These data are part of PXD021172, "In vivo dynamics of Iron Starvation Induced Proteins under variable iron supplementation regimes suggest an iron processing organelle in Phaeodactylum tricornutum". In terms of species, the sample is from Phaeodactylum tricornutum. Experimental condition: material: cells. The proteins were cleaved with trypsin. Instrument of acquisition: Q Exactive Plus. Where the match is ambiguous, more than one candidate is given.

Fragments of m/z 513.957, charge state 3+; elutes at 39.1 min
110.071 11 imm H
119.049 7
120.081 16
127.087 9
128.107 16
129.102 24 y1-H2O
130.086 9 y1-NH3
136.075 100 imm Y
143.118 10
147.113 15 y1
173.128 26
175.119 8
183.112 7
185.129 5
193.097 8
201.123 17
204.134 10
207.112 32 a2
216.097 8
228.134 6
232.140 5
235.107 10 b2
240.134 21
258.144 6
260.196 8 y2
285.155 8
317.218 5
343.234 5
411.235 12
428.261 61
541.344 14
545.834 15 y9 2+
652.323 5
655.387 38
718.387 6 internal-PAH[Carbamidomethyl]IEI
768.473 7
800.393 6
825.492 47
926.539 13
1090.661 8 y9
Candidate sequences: {"YASQPAH[Carbamidomethyl]IEIILK": "very low, 25%", "YASQPAHIE[Carbamidomethyl]IILK": "very low, 10%"}
Measured neutral mass: 1538.849 Da